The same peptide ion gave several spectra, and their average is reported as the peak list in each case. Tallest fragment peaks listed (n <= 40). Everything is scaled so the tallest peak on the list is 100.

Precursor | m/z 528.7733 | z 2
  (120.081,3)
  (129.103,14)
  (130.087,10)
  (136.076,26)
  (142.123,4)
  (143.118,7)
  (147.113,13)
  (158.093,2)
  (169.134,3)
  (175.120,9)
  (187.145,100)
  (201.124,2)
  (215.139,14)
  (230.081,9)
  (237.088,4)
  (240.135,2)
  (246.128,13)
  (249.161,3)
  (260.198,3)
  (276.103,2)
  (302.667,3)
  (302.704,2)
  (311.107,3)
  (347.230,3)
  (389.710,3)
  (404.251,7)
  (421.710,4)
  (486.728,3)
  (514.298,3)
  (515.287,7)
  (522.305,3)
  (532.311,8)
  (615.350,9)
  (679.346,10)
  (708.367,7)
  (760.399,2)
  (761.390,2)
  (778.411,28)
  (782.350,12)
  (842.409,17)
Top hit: TLYM(ox)QGSLK
How sure: 0.99
Molecular formula: C46H77N11O15S
Explained intensity: 76%
Bonds covered: 7 of 8
From protein: Fe(3+) dicitrate transport protein FecA (fecA, P13036)
Position in protein: 765-773
Taxon: Escherichia coli
Residues the ladder does not order: T1-L2
What each peak is: 147.11 = y1, 260.20 = y2, 347.23 = y3, 404.25 = y4, 532.31 = y5, 679.35 = y6, 842.41 = y7, 421.71 = y7 2+, 215.14 = b2, 129.10 = y1-H2O, 130.09 = y1-NH3, 514.30 = y5-H2O, 515.29 = y5-NH3, 615.35 = y6-CH4SO, 778.41 = y7-CH4SO, 389.71 = y7-CH4SO 2+, 187.15 = a2, 201.12 = SL internal, 276.10 = M(ox)Q internal, 311.11 = YM(ox) internal, 136.08 = immonium Y

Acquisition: The sample was sourced from Escherichia coli. The fragmentation method was HCD.